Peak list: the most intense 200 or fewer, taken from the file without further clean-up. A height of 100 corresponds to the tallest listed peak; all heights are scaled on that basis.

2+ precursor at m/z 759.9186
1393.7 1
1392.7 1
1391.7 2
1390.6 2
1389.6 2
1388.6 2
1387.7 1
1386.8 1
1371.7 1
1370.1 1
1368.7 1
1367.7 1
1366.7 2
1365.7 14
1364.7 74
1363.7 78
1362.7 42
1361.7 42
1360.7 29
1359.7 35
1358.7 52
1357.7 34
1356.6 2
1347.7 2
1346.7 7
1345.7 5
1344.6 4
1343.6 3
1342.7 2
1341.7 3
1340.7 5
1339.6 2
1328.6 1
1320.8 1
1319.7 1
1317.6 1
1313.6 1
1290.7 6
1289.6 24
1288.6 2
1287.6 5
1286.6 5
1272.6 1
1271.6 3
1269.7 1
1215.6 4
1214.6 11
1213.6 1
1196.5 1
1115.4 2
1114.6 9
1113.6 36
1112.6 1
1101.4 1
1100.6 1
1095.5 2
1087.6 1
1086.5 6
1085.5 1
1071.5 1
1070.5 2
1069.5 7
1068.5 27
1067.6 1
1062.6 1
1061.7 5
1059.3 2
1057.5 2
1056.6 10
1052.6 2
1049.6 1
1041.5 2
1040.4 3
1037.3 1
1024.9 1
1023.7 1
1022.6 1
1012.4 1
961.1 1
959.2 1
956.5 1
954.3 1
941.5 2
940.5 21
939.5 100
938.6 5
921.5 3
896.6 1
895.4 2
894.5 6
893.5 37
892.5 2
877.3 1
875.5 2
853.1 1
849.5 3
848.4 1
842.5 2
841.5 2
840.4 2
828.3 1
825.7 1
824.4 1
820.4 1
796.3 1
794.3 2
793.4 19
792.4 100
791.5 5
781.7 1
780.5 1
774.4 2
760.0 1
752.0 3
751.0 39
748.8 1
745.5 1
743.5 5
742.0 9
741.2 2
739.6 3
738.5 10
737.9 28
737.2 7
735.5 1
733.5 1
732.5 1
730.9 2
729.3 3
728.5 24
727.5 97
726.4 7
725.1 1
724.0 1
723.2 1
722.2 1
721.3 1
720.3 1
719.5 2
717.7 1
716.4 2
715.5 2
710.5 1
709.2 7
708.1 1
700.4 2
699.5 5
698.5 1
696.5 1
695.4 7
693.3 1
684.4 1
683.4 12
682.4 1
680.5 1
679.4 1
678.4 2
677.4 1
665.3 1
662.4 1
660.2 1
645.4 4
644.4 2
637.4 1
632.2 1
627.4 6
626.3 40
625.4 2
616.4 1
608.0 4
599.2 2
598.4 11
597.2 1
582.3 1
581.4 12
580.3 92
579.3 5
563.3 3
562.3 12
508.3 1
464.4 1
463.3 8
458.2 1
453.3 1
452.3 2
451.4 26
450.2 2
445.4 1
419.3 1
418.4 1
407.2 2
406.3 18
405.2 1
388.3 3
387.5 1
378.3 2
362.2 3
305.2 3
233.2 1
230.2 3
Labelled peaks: 406.3 (b1); 407.2 (b1 isotope); 451.4 (y1); 452.3 (y1 isotope); 463.3 (b2); 464.4 (b2 isotope); 562.3 (y2-H2O); 580.3 (y2); 581.4 (y2 isotope); 598.4 (a3); 626.3 (b3); 627.4 (b3 isotope); 678.4 (y3-NH3); 679.4 (y3-NH3 isotope); 695.4 (y3); 696.5 (y3 isotope); 727.5 (b4); 728.5 (b4 isotope); 751.0 (precursor-H2O++); 792.4 (y4); 793.4 (y4 isotope); 875.5 (y5-H2O); 893.5 (y5); 894.5 (y5 isotope); 921.5 (b6-H2O); 939.5 (b6); 940.5 (b6 isotope); 1056.6 (y6); 1057.5 (y6 isotope); 1068.5 (b7); 1069.5 (b7 isotope); 1095.5 (y7-H2O); 1113.6 (y7); 1114.6 (y7 isotope)
What it could be:
  [+304.2071]-TGYTPDEK[+304.2071] [0.99]
Mods: a TMTpro tag on the N-terminus and a TMTpro tag on K8 | Precursor mass error: +0.2 ppm | Bond coverage: 7 of 7 | Protein's organism: Homo sapiens | Measured neutral mass: 1517.823 Da

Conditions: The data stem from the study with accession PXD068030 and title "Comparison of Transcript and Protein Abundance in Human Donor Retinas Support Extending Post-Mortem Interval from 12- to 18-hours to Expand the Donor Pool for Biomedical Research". Organism: Homo sapiens. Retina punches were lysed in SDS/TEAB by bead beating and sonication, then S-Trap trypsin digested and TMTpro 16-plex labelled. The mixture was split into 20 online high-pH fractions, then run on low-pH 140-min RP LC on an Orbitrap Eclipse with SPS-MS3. Recorded for this sample: material: retina (macular punch inferior to fovea); mixed in multiplex: post-mortem interval 12 h and 18 h, 7 donors; fraction: high pH fraction 22% acetonitrile. Protein cleavage by trypsin. Which instrument and fragmentation? Orbitrap Eclipse and CID. Expect fragment mass errors of up to 0.5 m/z.